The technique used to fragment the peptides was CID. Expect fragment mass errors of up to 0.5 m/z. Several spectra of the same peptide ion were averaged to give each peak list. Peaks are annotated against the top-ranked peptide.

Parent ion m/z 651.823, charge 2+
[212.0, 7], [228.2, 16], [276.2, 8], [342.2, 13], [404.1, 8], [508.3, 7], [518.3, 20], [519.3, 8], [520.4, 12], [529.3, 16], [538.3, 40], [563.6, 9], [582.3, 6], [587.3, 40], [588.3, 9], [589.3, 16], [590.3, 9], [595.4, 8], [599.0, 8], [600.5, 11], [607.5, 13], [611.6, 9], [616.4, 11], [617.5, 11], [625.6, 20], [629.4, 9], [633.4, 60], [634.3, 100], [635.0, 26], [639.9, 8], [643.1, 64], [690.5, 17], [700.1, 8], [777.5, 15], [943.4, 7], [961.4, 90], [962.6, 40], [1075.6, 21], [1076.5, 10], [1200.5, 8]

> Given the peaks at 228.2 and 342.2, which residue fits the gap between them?
The step is 114.0; asparagine (N) has residue mass 114.0 and matches it.

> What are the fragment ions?
y9 (961.4) | precursor-H2O^2+ (643.1) | y10^2+ (538.3) | y9 iso1 (962.6) | y10 (1075.6) | y4 (518.3) | y6 (690.5) | y5 (589.3) | y10-H2O^2+ (529.3) | b2 (228.2) | y7 (777.5) | b3 (342.2) | y10 iso1 (1076.5) | y4 iso1 (519.3) | y2 (276.2) | y3 (404.1) | b5-H2O (508.3) | y9-H2O (943.4)

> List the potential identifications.
INNPSSTANQTR
Estimated probability: 99%

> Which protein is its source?
PH and SEC7 domain-containing protein C11E3.11c (SPAC11E3.11c, O13690), residues 576 to 587.

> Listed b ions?
b2 and b3.

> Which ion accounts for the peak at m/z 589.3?
For m/z 589.3, the assignment is y5: the last 5 residues (ANQTR), charge 1+.

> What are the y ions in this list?
y2, y3, y4, y5, y6, y7, y9 and y10.